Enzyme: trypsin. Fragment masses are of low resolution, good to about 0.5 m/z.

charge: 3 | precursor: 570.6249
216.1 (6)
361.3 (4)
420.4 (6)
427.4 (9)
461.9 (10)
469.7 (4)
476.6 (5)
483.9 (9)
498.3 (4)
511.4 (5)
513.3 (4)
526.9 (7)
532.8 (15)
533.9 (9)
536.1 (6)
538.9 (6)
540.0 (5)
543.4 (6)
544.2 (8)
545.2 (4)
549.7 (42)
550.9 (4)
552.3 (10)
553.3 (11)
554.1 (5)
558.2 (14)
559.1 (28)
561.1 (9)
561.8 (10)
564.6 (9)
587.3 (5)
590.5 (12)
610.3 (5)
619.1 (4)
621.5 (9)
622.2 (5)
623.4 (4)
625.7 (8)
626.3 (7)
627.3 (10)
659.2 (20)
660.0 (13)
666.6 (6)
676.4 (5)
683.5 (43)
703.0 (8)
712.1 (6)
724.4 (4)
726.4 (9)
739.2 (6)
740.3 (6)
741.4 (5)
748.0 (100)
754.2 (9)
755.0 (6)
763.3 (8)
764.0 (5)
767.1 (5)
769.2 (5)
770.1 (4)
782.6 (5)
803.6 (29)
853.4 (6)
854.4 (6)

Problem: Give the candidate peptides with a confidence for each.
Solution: NTEDAIQVLVEHWR (prob. 0.99)

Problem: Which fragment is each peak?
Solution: {"361.3": "y2+", "498.3": "y3+", "627.3": "y4+", "726.4": "y5+", "590.5": "y9++", "683.5": "y11++", "748.0": "y12++", "532.8": "y13+++", "216.1": "b2+", "427.4": "b8-H2O++", "483.9": "b9-H2O++"}

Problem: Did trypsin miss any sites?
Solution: It has none.

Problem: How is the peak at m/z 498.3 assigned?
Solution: The annotation at m/z 498.3 is y3+, which stands for the last 3 residues (HWR), charge 1+.

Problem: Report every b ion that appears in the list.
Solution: b2.